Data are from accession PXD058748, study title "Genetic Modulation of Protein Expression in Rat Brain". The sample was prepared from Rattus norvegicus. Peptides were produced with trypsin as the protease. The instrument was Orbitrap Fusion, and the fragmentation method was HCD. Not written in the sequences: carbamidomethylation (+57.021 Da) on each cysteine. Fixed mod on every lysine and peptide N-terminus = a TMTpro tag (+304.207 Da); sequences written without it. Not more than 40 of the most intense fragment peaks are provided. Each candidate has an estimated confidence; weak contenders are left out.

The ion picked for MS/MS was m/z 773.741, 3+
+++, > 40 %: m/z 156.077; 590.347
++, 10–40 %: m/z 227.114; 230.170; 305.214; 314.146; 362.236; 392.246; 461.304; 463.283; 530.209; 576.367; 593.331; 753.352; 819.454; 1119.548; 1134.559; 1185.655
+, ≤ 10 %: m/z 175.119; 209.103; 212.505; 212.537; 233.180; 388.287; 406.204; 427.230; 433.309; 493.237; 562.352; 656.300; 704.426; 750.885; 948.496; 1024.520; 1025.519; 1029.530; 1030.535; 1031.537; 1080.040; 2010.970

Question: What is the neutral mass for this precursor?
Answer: Applying (m/z − 1.00728) × 3 yields 2318.201 Da.

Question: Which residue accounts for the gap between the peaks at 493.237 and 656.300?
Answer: It works out to 163.063, which fits tyrosine (Y) (residue mass 163.063).

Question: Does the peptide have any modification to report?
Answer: Nope.

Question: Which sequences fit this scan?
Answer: SALQDEADKPYSSGSR
Confidence in the match: almost certain

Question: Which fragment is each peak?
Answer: {"y1": 175.119, "whole tag": 305.214, "b1": 392.246, "y4": 406.204, "b2": 463.283, "y5": 493.237, "b3": 576.367, "y8^2+": 593.331, "y6": 656.300, "b4": 704.426, "y11^2+": 750.885, "y7": 753.352, "b5": 819.454, "b6": 948.496, "b14^2+": 1029.530, "b8": 1134.559, "y8": 1185.655}

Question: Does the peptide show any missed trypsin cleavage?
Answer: Count: 0.

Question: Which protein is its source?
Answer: Protein piccolo (Pclo, Q9JKS6), residues 4219 to 4234.

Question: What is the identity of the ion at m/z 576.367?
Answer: Assignment for m/z 576.367: b3, i.e. the first 3 residues (SAL), charge 1+.